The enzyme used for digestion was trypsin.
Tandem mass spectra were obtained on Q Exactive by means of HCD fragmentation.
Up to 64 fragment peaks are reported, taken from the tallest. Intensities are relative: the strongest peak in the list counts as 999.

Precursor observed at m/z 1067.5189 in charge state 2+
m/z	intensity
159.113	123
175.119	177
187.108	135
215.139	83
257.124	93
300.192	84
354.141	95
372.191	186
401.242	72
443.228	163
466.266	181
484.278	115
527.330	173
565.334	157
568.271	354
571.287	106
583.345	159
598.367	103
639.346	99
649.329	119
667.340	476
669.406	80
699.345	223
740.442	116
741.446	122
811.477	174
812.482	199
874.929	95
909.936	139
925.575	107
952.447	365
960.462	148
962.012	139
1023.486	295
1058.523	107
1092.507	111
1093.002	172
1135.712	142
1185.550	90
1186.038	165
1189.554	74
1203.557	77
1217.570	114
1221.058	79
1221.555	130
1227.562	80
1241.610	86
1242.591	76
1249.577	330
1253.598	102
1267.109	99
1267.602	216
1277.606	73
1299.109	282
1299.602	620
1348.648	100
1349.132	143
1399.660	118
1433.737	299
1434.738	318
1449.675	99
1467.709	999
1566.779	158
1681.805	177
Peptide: TITHDVPEGEYILQSFER 0.90
Chemical formula: C95H144N24O32; Monoisotopic mass: 2133.0378 Da; Error: -6.8 ppm; Bond coverage: 7 of 17; Observed mass: 2133.023 Da
Explained peaks: 175.119 (y1), 215.139 (b2), 354.141 (internal-THD), 568.271 (b5), 639.346 (a6), 649.329 (b6-H2O), 667.340 (b6), 909.936 (y15++), 960.462 (y16++), 1058.523 (p-H2O++), 1241.610 (y10), 1467.709 (y12), 1566.779 (y13), 1681.805 (y14)